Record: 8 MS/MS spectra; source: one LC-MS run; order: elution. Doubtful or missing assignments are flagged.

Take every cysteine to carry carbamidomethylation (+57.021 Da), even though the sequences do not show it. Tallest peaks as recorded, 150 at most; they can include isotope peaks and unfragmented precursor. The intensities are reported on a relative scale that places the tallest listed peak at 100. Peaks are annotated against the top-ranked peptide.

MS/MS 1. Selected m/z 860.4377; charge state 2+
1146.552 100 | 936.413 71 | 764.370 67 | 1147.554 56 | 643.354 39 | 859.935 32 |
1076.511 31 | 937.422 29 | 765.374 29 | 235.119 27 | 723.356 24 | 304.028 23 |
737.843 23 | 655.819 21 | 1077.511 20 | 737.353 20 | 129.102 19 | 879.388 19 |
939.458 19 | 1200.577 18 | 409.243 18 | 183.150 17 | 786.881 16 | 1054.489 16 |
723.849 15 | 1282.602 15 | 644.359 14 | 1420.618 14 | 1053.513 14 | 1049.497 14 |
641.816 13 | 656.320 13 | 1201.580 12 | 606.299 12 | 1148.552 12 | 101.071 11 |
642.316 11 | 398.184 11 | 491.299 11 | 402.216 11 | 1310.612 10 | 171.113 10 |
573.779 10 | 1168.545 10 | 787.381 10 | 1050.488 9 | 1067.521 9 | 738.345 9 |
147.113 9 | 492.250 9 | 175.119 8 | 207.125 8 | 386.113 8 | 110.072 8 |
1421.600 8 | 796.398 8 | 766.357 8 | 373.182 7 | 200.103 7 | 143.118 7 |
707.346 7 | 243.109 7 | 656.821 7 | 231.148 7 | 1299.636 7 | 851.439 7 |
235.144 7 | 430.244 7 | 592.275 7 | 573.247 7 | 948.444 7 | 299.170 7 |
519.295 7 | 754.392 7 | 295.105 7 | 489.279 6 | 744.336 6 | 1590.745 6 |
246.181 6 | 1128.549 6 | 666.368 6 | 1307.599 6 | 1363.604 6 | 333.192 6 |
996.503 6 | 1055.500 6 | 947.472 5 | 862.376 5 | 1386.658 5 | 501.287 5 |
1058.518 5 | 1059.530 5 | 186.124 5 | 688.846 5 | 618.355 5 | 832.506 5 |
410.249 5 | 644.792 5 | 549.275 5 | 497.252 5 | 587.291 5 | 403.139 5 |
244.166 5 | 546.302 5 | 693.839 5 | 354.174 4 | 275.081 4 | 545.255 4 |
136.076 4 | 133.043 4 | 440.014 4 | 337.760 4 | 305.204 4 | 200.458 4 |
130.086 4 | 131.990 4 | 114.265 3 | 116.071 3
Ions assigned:
147.113: y1
246.181: y2
409.243: y3
546.302: y4
643.354: y5
996.503: y8
1053.513: y9
1200.577: y10
1299.636: y11
1386.658: y12
693.839: y12++
1590.745: y14
186.124: b2
333.192: b3
519.295: b5
666.368: b6
947.472: b9
1076.511: b10
587.291: b11++
1310.612: b12
655.819: b12++
737.353: b13++
786.881: b14++
129.102: y1-H2O
130.086: y1-NH3
754.392: y6-H2O
592.275: y10-NH3++
1282.602: y11-NH3
641.816: y11-NH3++
402.216: b4-H2O
501.287: b5-H2O
1058.518: b10-H2O
491.299: a5
851.439: prec-NH3++
859.935: prec++
398.184: PHY internal
497.252: PHYV internal
110.072: immonium H
136.076: immonium Y
410.249: y3 M+1
642.316: y11-NH3++ M+1
644.359: y5 M+1
656.320: b12++ M+1
656.821: b12++ M+2
787.381: b14++ M+1
1059.530: b10-H2O M+1
1077.511: b10 M+1
1201.580: y10 M+1
Best hit: KGFSVFGSHEPHYVK isolated at M+1 (near certain)
Bonds covered: 13 of 14 | Organism: Helicobacter cinaedi | Stretches of unproven order: S8-H9

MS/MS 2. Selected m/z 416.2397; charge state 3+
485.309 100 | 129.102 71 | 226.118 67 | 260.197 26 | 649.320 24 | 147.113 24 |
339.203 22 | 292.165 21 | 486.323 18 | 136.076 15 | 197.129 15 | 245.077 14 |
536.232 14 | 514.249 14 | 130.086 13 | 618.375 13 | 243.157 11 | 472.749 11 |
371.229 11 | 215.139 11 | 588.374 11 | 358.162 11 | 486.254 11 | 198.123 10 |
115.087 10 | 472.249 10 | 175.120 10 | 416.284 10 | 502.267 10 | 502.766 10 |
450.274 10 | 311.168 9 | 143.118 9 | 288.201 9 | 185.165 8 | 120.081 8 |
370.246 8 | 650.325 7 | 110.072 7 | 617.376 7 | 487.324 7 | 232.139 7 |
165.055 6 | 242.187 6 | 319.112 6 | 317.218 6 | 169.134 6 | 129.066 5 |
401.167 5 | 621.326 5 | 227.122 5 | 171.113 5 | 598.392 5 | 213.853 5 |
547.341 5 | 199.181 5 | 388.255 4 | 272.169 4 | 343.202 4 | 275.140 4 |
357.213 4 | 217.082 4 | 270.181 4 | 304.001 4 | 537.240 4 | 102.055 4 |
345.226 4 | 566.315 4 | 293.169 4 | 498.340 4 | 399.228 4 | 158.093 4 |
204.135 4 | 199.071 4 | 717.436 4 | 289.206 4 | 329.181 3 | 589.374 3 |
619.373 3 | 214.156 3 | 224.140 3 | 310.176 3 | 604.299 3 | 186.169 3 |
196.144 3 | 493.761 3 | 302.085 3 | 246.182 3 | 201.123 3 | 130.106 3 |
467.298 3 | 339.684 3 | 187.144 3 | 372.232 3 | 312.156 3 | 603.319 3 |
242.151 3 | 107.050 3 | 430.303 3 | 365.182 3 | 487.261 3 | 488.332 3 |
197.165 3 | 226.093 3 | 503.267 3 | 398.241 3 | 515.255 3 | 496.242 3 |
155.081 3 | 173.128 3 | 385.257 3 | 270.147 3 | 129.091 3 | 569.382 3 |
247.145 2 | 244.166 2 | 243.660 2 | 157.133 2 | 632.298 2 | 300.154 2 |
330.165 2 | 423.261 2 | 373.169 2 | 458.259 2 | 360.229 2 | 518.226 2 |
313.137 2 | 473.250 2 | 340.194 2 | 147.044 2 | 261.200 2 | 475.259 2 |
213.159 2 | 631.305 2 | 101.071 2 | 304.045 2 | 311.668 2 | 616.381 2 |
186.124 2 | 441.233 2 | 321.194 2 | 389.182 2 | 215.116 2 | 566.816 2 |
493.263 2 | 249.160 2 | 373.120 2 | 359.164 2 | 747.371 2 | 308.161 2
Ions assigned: -
Best hit: no confident match

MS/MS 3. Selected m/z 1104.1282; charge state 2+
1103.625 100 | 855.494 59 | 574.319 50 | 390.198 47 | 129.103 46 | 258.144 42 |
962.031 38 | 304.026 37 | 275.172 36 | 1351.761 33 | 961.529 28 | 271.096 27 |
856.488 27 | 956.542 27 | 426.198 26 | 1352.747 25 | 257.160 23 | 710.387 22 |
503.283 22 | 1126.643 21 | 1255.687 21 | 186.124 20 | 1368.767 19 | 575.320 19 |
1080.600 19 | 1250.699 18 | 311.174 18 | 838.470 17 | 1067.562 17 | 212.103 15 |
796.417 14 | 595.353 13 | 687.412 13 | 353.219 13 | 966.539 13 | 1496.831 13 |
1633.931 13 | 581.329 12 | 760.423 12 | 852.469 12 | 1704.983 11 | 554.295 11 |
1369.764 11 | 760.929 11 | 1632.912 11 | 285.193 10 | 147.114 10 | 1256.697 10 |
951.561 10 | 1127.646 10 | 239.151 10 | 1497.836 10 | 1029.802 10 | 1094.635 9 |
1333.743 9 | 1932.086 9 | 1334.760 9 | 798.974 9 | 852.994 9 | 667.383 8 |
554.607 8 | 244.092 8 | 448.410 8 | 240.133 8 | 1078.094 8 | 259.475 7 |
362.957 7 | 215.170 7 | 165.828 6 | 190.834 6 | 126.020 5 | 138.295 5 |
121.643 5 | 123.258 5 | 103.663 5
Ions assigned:
147.114: y1
275.172: y2
390.198: y3
503.283: y4
574.319: y5
687.412: y6
855.494: y8
956.542: y9
1126.643: y11
1255.687: y12
1368.767: y13
961.529: y18++
285.193: b3
595.353: b6
710.387: b7
838.470: b8
951.561: b9
1080.600: b10
1250.699: b12
1351.761: b13
760.423: b15++
1632.912: b16
1932.086: b19
966.539: b19++
257.160: y2-H2O
258.144: y2-NH3
1333.743: b13-H2O
667.383: b13-H2O++
129.103: a2
1094.635: prec-H2O++
1103.625: prec++
186.124: GK internal
212.103: PN internal
244.092: DQ internal
311.174: PNV internal
353.219: PAIA internal
426.198: PNVD internal
554.295: PNVDK internal
581.329: PAIAID internal
575.320: y5 M+1
760.929: b15++ M+1
962.031: y18++ M+1
1127.646: y11 M+1
1256.697: y12 M+1
1369.764: y13 M+1
Best hit: VGKPNVDKIEGLTPAIAIDQK isolated at M+1 (near certain)
Bonds covered: 14 of 20 | Organism: Helicobacter cinaedi | Stretches of unproven order: V1-K3, P4-V6, G11-L12, P14-A15

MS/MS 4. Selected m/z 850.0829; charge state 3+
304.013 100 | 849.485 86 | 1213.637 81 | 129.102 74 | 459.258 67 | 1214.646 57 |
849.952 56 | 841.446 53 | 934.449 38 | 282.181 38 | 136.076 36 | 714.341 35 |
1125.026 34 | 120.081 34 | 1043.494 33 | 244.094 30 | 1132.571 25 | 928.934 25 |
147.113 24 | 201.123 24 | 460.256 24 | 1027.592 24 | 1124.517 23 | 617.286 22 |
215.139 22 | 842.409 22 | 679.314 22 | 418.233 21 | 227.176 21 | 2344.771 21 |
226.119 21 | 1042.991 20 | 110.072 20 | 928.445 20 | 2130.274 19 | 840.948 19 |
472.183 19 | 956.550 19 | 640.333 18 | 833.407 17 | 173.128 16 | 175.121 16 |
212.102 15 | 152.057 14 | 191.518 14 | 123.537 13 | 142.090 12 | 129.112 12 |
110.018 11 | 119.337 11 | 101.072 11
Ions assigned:
147.113: y1
459.258: y4
842.409: y14++
928.445: y16++
1042.991: y18++
1124.517: y19++
201.123: b2
129.102: y1-H2O
833.407: y14-H2O++
282.181: b3-H2O
173.128: a2
101.072: immonium Q
110.072: immonium H
120.081: immonium F
129.112: immonium R
136.076: immonium Y
1043.494: y18++ M+1
1125.026: y19++ M+1
Best hit: LSVYTQGDFEDLCRGPHLPNTK isolated at M+1 (very likely)
Bonds covered: 7 of 21 | Organism: Helicobacter cinaedi | Stretches of unproven order: L1-S2, T5-Q6, G7-D8, F9-L18, P19-T21

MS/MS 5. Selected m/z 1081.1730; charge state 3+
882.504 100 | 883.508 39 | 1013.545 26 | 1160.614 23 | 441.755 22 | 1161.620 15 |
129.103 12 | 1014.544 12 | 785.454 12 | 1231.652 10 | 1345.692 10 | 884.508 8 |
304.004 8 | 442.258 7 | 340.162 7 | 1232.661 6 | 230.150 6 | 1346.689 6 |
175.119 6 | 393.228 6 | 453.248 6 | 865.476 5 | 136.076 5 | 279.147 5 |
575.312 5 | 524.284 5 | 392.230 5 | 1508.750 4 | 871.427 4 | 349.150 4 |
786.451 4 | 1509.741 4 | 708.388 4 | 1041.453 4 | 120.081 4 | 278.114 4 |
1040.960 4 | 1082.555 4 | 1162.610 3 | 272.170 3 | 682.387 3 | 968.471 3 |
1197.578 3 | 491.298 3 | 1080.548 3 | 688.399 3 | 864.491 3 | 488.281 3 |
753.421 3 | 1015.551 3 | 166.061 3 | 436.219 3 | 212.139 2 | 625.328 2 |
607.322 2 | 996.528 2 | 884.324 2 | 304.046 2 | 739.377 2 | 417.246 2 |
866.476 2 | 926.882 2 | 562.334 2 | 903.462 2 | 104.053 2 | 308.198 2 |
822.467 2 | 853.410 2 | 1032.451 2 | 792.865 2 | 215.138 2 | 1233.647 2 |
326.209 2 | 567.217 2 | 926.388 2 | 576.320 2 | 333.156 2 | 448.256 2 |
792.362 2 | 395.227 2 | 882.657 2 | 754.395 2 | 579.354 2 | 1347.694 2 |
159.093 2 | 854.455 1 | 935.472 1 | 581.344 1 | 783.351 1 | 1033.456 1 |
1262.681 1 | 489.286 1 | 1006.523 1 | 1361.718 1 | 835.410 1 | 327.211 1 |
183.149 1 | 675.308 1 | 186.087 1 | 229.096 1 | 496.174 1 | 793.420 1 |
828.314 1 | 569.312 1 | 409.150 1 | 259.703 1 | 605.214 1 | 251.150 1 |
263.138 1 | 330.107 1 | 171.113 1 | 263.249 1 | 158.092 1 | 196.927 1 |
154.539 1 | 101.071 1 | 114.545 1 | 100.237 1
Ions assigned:
175.119: y1
417.246: y3
488.281: y4
575.312: y5
688.399: y6
785.454: y7
393.228: y7++
882.504: y8
441.755: y8++
1013.545: y9
1160.614: y10
1231.652: y11
1345.692: y12
1508.750: y13
230.150: b2
682.387: b7
753.421: b8
1197.578: b12
1040.960: b20++
158.092: y1-NH3
864.491: y8-H2O
865.476: y8-NH3
607.322: y11-H2O++
212.139: b2-H2O
792.362: b16-H2O++
1032.451: b20-NH3++
186.087: GQ internal
278.114: YN internal
308.198: PPL internal
333.156: NAF internal
340.162: PGGQ internal
349.150: YNA internal
395.227: PPLS internal
453.248: PGGQI internal
524.284: PGGQIA internal
579.354: PPLSAI internal
101.071: immonium Q
104.053: immonium M
120.081: immonium F
136.076: immonium Y
442.258: y8++ M+1
489.286: y4 M+1
576.320: y5 M+1
786.451: y7 M+1
792.865: b16-H2O++ M+1
866.476: y8-NH3 M+1
883.508: y8 M+1
884.508: y8 M+2
1014.544: y9 M+1
1015.551: y9 M+2
1041.453: b20++ M+1
1161.620: y10 M+1
1232.661: y11 M+1
1346.689: y12 M+1
1347.694: y12 M+2
1509.741: y13 M+1
Best hit: TKPGGQIATNNN[+0.9840]GMESMYNAFMPPLSAIER isolated at M+1 (likely) / TKPGGQIATNN[+0.9840]NGMESMYNAFMPPLSAIER isolated at M+1 (long shot) / TKPGGQIATN[+0.9840]NNGMESMYNAFMPPLSAIER isolated at M+1 (long shot)

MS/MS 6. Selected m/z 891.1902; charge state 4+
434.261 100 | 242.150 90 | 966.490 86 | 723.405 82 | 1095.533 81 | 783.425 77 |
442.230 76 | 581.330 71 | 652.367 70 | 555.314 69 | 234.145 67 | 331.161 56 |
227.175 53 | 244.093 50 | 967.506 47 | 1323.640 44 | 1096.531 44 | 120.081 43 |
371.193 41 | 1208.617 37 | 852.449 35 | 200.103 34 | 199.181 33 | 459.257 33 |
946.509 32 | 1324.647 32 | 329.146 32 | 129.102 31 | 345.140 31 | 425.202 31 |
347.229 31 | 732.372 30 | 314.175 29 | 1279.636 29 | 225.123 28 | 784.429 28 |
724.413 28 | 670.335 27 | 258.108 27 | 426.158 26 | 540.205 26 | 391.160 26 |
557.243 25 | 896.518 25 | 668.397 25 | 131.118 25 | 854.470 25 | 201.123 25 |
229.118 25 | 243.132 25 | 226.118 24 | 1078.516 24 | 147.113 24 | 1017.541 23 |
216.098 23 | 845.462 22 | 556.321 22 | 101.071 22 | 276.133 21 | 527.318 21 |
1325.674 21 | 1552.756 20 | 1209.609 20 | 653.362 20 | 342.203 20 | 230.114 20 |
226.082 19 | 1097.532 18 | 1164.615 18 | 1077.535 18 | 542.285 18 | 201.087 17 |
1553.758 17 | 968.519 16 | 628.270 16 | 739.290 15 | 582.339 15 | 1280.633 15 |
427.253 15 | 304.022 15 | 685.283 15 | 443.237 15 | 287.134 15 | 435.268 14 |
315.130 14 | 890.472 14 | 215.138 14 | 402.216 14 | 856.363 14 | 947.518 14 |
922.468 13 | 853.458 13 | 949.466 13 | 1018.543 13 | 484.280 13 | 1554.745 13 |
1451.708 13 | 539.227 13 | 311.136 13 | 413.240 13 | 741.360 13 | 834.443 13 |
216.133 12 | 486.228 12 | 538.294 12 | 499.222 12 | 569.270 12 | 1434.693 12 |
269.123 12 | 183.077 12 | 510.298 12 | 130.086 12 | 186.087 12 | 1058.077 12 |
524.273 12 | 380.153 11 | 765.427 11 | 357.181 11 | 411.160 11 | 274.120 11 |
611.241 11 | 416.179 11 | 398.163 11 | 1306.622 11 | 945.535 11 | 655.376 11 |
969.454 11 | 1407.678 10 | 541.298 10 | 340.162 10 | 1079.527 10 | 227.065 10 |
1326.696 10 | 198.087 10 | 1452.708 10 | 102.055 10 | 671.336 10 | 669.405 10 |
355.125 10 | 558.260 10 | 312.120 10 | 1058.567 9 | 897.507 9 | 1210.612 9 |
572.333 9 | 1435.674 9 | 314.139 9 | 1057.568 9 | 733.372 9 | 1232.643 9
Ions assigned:
147.113: y1
234.145: y2
347.229: y3
434.261: y4
581.330: y5
652.367: y6
723.405: y7
852.449: y8
966.490: y9
1095.533: y10
1208.617: y11
1323.640: y12
1451.708: y13
1552.756: y14
242.150: b2
371.193: b3
442.230: b4
555.314: b5
668.397: b6
783.425: b7
896.518: b8
129.102: y1-H2O
130.086: y1-NH3
216.133: y2-H2O
834.443: y8-H2O
949.466: y9-NH3
1078.516: y10-NH3
1306.622: y12-NH3
225.123: b2-NH3
425.202: b4-NH3
527.318: a5
183.077: EA-H2O internal
186.087: NA internal
198.087: NT-H2O internal
199.181: IL-CO internal
200.103: AQ internal
201.087: EA internal
201.123: SL internal
216.098: NT internal
226.082: EN-H2O internal
227.175: IL internal
229.118: LD internal
230.114: TQ internal
244.093: EN internal
258.108: QE internal
269.123: ANT-H2O internal
287.134: ANT internal
311.136: QEA-H2O internal
315.130: NEA internal
329.146: QEA internal
342.203: ILD internal
345.140: TQD internal
413.240: AILD internal
416.179: ATQD internal
427.253: EAIL internal
101.071: immonium Q
102.055: immonium E
120.081: immonium F
435.268: y4 M+1
443.237: b4 M+1
556.321: b5 M+1
669.405: b6 M+1
724.413: y7 M+1
784.429: b7 M+1
853.458: y8 M+1
1079.527: y10-NH3 M+1
1096.531: y10 M+1
1097.532: y10 M+2
1324.647: y12 M+1
1452.708: y13 M+1
1553.758: y14 M+1
Best hit: LQEAILDLAQENNAQANTATQDLENEAAFSLSK isolated at M+1 (very likely)
Bonds covered: 21 of 32 | Organism: Helicobacter cinaedi | Stretches of unproven order: L1-Q2, A9-A19

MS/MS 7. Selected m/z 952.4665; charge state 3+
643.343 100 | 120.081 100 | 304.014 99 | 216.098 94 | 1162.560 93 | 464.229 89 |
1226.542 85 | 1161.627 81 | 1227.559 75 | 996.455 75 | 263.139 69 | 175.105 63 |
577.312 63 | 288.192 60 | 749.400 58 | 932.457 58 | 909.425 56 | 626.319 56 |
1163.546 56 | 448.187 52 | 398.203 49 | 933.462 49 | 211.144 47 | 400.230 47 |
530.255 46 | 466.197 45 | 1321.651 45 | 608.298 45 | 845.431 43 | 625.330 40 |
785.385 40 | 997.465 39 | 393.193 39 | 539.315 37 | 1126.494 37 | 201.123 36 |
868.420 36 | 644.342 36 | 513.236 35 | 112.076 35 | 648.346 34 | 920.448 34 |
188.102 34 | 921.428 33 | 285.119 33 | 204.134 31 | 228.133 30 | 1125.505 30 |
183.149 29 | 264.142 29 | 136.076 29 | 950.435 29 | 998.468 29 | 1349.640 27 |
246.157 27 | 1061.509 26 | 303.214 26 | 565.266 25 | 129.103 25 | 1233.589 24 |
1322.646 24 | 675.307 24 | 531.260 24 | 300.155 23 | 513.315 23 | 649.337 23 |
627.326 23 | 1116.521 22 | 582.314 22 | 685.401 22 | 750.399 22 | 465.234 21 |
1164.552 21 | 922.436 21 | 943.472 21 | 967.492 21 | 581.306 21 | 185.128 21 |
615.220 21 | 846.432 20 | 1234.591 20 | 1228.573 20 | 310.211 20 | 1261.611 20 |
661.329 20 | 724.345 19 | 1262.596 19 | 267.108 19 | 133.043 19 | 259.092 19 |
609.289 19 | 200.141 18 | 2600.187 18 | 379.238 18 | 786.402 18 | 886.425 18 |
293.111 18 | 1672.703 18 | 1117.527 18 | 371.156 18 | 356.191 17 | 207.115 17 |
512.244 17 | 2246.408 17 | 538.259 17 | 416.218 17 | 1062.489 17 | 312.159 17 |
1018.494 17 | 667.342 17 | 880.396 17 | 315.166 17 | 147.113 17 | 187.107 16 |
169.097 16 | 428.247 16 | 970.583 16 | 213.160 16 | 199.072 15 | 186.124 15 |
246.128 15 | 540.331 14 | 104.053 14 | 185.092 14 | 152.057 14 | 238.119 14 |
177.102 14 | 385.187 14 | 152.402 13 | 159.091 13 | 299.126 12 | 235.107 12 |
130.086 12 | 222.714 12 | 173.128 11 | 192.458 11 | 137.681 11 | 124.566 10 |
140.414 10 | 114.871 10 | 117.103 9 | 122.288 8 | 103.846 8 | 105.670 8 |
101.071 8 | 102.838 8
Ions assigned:
246.157: y2
393.193: y3
464.229: y4
577.312: y5
648.346: y6
749.400: y7
909.425: y8
996.455: y9
1125.505: y10
1226.542: y11
1672.703: y15
1162.560: y22++
216.098: b2
416.218: b4
530.255: b5
643.343: b6
400.230: y4-CH4SO
513.315: y5-CH4SO
685.401: y7-CH4SO
845.431: y8-CH4SO
932.457: y9-CH4SO
1061.509: y10-CH4SO
1261.611: y12-CH4SO
199.072: b2-NH3
285.119: b3-H2O
398.203: b4-H2O
512.244: b5-H2O
513.236: b5-NH3
625.330: b6-H2O
626.319: b6-NH3
188.102: a2
310.211: PLV internal
315.166: SLN internal
428.247: SLNI internal
539.315: PLVSAA internal
104.053: immonium M
133.043: immonium C(cam)
465.234: y4 M+1
531.260: b5 M+1
627.326: b6-NH3 M+1
644.342: b6 M+1
750.399: y7 M+1
846.432: y8-CH4SO M+1
933.462: y9-CH4SO M+1
997.465: y9 M+1
998.468: y9 M+2
Best hit: NTSLNIPLVSAAMDTVTESCTAIAM[+15.9949]AR isolated at M+2 (near certain)
Bonds covered: 15 of 26 | Organism: Helicobacter cinaedi | Stretches of unproven order: N1-T2, S3-L4, P7-A12, M13-V16, A26-R27

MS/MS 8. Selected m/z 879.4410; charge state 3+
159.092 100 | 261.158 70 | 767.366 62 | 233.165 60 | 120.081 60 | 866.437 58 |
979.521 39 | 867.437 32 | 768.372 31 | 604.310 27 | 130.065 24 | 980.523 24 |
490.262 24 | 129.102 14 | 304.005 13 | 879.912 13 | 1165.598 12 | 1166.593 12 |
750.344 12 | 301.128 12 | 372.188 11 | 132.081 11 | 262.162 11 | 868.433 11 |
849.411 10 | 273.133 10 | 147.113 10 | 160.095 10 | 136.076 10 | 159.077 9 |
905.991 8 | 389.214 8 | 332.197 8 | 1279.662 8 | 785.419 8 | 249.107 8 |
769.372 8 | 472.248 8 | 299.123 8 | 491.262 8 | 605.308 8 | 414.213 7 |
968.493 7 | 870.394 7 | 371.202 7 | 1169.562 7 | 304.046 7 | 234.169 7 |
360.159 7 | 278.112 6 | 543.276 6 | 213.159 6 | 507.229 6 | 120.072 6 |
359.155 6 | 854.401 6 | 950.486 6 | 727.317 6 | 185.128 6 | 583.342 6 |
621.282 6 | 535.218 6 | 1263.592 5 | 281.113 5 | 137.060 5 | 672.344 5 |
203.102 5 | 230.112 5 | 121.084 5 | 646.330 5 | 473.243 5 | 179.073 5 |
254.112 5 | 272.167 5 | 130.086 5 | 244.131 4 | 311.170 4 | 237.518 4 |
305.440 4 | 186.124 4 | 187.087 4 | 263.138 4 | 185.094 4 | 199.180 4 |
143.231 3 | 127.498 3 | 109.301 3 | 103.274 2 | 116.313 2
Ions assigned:
147.113: y1
389.214: y3
490.262: y4
604.310: y5
767.366: y6
866.437: y7
979.521: y8
1165.598: y9
768.372: y20+++
261.158: b2
332.197: b3
129.102: y1-H2O
130.086: y1-NH3
244.131: y2-NH3
371.202: y3-H2O
372.188: y3-NH3
472.248: y4-H2O
750.344: y6-NH3
849.411: y7-NH3
233.165: a2
159.077: AS internal
185.094: TT-H2O internal
185.128: LA internal
203.102: TT internal
213.159: LV internal
230.112: TQ internal
263.138: VY internal
273.133: WN-CO internal
278.112: YN internal
301.128: WN internal
414.213: NWL internal
120.081: immonium F
136.076: immonium Y
159.092: immonium W
121.084: immonium F M+1
160.095: immonium W M+1
234.169: a2 M+1
262.162: b2 M+1
491.262: y4 M+1
605.308: y5 M+1
867.437: y7 M+1
868.433: y7 M+2
980.523: y8 M+1
1166.593: y9 M+1
Best hit: FLASSTTLFGSGWNWLVYNTQNK isolated at M+2 (near certain)
Bonds covered: 10 of 22 | Organism: Helicobacter cinaedi | Stretches of unproven order: F1-L2, S4-N14, Q21-N22

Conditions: The sample derives from Helicobacter cinaedi CCUG 18818 = ATCC BAA-847. Digestion was done with trypsin. These spectra were measured on Q Exactive HF.